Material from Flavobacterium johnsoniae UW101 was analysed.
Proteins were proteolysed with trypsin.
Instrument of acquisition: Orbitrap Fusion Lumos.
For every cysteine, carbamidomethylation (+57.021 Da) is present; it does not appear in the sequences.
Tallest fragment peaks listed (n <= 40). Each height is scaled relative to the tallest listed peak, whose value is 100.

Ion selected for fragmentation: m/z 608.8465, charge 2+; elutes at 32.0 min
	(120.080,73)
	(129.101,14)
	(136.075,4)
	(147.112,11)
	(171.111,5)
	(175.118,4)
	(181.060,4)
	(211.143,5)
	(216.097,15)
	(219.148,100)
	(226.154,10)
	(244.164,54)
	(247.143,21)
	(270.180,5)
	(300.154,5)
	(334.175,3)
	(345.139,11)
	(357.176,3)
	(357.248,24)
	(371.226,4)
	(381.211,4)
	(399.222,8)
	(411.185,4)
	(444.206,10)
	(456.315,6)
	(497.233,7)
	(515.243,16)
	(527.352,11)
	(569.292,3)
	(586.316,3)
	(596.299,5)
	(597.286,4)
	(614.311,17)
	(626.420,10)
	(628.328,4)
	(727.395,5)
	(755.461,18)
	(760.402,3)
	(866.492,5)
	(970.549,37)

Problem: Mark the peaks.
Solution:
147.112,y1 +K
244.164,y2 +P
357.248,y3 +L
456.315,y4 +V
527.352,y5 +A
626.420,y6 +V
755.461,y7 +E
970.549,y9 +SQ
247.143,b2 +FV
334.175,b3 +S
129.101,y1-H2O
226.154,y2-H2O
866.492,y8-NH3
219.148,a2
171.111,int(VA)
211.143,int(LP)
216.097,int(SQ)
270.180,int(VAV)
300.154,int(EVA)
345.139,int(SQE)
357.176,int(QEV)
399.222,int(EVAV)
444.206,int(VSQE)
120.080,imm(F)

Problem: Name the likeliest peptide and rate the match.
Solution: FVSQEVAVLPK, 0.99

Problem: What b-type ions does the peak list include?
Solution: b2 and b3.